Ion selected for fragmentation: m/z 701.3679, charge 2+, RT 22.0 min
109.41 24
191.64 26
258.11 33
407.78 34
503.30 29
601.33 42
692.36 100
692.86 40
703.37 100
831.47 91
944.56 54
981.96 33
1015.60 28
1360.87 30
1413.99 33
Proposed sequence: EAADALKAEGISAR
Probability: 90%
Other possibilities: none in contention
Modified residues: none | Chemical formula: C58H100N18O22 | Mass error: -3.4 ppm | Matched intensity: 74% | Cleavages seen: 6 of 13 | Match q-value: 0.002 | From protein: Transketolase (CPZ25_010840, A0A4P9CAR2) | Residues: 205-218 | Species: Eubacterium maltosivorans
Assigned peaks:
m/z 703.37: y7
m/z 692.36: parent-H2O 2+
m/z 831.47: y8
m/z 944.56: y9
m/z 601.33: y12 2+
m/z 692.86: parent-NH3 2+
m/z 258.11: internal AAD
m/z 503.30: y5
m/z 1015.60: y10

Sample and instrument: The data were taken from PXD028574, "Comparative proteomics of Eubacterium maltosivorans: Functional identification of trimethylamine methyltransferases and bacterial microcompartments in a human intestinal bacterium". Organism: Eubacterium maltosivorans. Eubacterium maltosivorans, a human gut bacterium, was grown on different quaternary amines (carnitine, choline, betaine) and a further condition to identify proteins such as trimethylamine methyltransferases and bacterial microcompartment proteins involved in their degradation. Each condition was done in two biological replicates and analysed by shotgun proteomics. Cell pellets were sonicated, reduced (DTT), denatured (urea), alkylated (acrylamide), cleaned up by PAC on speedbeads, trypsin-digested overnight; peptides analysed by nanoLC-MS/MS on an Orbitrap Exploris 480. Digestion protease: trypsin. Precursors were fragmented using HCD; instrument: Orbitrap Exploris 480.